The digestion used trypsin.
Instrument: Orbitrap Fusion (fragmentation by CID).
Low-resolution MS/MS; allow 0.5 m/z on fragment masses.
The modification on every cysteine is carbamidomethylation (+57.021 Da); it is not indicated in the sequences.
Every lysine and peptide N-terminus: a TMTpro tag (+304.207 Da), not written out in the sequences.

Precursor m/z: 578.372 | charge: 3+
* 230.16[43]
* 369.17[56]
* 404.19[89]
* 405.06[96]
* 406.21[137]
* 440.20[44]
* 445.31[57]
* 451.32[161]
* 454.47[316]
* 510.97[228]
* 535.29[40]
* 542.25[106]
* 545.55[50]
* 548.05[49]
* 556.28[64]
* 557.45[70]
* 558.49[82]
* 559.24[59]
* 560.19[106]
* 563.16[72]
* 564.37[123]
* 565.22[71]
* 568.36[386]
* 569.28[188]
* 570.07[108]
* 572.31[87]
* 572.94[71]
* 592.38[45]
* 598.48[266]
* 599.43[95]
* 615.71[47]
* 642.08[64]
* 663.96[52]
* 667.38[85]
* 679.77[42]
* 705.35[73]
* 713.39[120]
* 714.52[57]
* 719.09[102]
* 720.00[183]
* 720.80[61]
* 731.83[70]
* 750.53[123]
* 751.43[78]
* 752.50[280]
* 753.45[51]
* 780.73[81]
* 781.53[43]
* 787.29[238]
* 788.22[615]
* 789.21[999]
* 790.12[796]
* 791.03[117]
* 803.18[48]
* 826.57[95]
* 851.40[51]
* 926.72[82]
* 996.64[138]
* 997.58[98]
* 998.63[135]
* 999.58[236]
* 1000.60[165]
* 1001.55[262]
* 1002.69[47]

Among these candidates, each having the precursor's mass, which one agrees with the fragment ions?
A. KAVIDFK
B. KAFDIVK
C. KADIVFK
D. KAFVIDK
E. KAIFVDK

A, namely KAVIDFK.

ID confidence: firm
Assignments: y1 at 451.32 | y2 at 598.48 | y3 at 713.39 | y4 at 826.57 | y6 at 996.64 | b3 2+ at 454.47 | b4 2+ at 510.97 | b5 2+ at 568.36 | b6 2+ at 642.08 | b2 2+ or y4-H2O 2+ at 405.06 | y2 13C at 599.43 | y3 13C at 714.52 | y6 13C at 997.58